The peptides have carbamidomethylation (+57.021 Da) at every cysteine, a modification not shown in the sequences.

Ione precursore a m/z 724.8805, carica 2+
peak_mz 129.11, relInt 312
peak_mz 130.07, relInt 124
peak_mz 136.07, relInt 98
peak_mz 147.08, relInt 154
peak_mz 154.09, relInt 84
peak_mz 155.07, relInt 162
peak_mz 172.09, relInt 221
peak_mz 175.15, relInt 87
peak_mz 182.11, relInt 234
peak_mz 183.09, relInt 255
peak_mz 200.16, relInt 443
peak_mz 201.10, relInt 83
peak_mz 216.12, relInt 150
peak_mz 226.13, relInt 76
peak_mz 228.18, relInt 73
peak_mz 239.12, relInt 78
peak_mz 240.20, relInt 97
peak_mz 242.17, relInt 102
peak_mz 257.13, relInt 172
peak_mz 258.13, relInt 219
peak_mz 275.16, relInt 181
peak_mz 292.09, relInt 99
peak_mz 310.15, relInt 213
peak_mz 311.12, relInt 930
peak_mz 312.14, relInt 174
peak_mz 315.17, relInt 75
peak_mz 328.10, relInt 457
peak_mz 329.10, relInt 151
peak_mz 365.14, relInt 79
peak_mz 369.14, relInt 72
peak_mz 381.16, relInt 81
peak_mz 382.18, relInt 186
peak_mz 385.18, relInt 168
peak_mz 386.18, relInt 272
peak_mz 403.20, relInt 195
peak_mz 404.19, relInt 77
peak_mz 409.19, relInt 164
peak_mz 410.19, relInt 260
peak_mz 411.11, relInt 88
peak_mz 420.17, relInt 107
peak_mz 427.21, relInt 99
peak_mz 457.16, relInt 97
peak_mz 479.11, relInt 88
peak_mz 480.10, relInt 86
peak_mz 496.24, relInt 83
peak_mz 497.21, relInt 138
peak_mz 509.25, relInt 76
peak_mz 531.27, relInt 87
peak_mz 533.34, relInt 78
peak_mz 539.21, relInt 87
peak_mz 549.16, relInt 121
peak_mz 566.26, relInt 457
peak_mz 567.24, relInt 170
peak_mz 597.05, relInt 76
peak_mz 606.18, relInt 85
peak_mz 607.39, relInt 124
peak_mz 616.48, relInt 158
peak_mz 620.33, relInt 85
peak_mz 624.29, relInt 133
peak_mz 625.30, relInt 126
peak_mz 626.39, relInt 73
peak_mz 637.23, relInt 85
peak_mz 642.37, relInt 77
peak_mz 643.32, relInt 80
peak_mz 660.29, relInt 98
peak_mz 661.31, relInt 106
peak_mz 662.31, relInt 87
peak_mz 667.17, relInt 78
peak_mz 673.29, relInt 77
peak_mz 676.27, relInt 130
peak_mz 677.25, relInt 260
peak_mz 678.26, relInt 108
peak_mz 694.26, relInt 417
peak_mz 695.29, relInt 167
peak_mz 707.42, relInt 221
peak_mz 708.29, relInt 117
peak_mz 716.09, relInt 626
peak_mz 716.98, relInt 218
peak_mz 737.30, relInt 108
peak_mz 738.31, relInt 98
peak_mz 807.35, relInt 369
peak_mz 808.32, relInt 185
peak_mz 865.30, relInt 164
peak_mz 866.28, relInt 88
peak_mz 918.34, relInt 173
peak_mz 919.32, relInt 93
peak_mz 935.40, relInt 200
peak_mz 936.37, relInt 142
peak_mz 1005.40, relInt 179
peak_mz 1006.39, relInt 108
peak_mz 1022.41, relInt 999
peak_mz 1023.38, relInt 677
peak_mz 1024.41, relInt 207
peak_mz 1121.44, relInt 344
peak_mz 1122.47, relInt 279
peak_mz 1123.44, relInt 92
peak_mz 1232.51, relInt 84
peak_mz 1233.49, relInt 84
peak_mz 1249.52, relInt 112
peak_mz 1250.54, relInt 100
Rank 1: QAQVSQIQYQQK
Match confidence: 0.99
Alternative assignments: none close
Chemical formula: C62H101N19O21; Calculated monoisotopic mass: 1447.7419 Da; Matched intensity: 65%; Bonds covered: 10 of 11; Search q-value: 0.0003; Species: Exaiptasia diaphana; Stretches of unproven order: Q1-A2
Assigned peaks:
147.08,y_1
275.16,y_2
403.20,y_3
566.26,y_4
694.26,y_5
807.35,y_6
935.40,y_7
1022.41,y_8
1121.44,y_9
1249.52,y_10
200.16,b_2
328.10,b_3
427.21,b_4
642.37,b_6
129.11,y_1-H2O
385.18,y_3-H2O
549.16,y_4-NH3
676.27,y_5-H2O
677.25,y_5-NH3
1005.40,y_8-NH3
1232.51,y_10-NH3
182.11,b_2-H2O
183.09,b_2-NH3
310.15,b_3-H2O
311.12,b_3-NH3
409.19,b_4-H2O
410.19,b_4-NH3
496.24,b_5-H2O
497.21,b_5-NH3
624.29,b_6-H2O
737.30,b_7-H2O
865.30,b_8-H2O
172.09,a_2
716.09,prec-H2O++
136.07,imm(Y)
411.11,b_4-NH3 isotope
567.24,y_4 isotope
678.26,y_5-NH3 isotope
695.29,y_5 isotope
808.32,y_6 isotope
866.28,b_8-H2O isotope
936.37,y_7 isotope
1006.39,y_8-NH3 isotope
1023.38,y_8 isotope
1122.47,y_9 isotope
1250.54,y_10 isotope

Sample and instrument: The sample originates from Exaiptasia diaphana. Experimental condition: material: host tissue fraction (symbionts removed). Protease: trypsin. Fragmentation by HCD; spectra measured on Orbitrap Fusion Lumos. The fragment scans are low resolution (about ±0.5 m/z).